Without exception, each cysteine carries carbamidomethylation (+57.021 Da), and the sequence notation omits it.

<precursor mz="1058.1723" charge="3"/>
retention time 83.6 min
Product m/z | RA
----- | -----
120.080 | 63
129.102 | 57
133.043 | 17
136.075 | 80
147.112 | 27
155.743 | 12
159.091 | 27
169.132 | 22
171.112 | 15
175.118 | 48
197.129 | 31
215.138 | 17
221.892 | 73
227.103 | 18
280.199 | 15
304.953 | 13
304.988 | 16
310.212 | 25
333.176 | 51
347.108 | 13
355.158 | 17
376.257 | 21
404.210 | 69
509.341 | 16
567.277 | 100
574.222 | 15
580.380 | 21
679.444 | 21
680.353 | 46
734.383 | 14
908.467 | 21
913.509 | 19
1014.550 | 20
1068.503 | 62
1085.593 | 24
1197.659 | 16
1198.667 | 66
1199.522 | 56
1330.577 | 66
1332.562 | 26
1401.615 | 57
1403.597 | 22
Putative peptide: KPVIAAVN(+0.98)GYALGGGCELAMMCDIIYAGEK
Estimated probability: 95%
Other candidates: none
Mods: deamidation on N8
Monoisotopic mass: 3171.5113 Da
Precursor mass error: -5.1 ppm
Share of listed intensity explained: 69%
Bond coverage: 16 of 29
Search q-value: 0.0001
From protein: Enoyl-CoA hydratase, mitochondrial (Echs1, Q8BH95)
Position in protein: 128-157
Species: Mus musculus
Peaks accounted for: 129.102 (y1-H2O), 133.043 (imm C(cam)), 136.075 (imm Y), 147.112 (y1), 169.132 (internal PV-CO), 171.112 (internal AV), 197.129 (internal PV), 310.212 (internal PVI), 333.176 (y3), 404.210 (y4), 509.341 (b5), 567.277 (y5), 580.380 (b6), 679.444 (b7), 680.353 (y6), 908.467 (y8), 1014.550 (b10), 1068.503 (y9), 1085.593 (b11), 1198.667 (b12), 1199.522 (y10), 1330.577 (y11), 1332.562 (y25²⁺), 1401.615 (y12)

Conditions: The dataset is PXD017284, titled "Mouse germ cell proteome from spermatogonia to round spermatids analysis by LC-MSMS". Species of origin: Mus musculus. The sample: material: male germ cells; fraction: fraction 3. Enzyme used for proteolysis: trypsin. Data were collected with HCD fragmentation on Q Exactive HF.